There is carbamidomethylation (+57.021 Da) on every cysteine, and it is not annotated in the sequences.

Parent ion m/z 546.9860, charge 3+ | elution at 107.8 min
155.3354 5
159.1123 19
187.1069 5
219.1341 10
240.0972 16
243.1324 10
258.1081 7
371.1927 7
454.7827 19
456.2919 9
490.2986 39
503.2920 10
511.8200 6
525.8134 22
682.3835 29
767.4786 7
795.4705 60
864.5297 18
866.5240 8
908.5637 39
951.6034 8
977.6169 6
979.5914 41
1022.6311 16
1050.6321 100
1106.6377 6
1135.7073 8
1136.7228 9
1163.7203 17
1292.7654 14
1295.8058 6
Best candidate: SVLRPELLAAIEQLS
Assignment confidence: almost certain, 99%
Modifications: none
Molecular formula: C73H127N19O23
Bonds covered: 10 of 14
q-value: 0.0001
Organism: Rattus norvegicus
Order not shown by the fragments: S1-V2, L3-R4, P5-E6, L14-S15
Ion assignments: 219.1341 -> y2 | 187.1069 -> b2 | 456.2919 -> b4 | 682.3835 -> b6 | 795.4705 -> b7 | 908.5637 -> b8 | 454.7827 -> b8(2+) | 979.5914 -> b9 | 490.2986 -> b9(2+) | 1050.6321 -> b10 | 525.8134 -> b10(2+) | 1163.7203 -> b11 | 1292.7654 -> b12 | 159.1123 -> a2 | 767.4786 -> a7 | 1022.6311 -> a10 | 240.0972 -> EQ-H2O internal | 243.1324 -> EL internal | 258.1081 -> EQ internal | 371.1927 -> IEQ internal

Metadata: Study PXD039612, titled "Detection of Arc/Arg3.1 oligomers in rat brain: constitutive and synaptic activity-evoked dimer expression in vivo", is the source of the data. The sample comes from Rattus norvegicus. The proteins were cleaved with trypsin. Mass spectrometer: Orbitrap Exploris 480. Fragmentation method: HCD.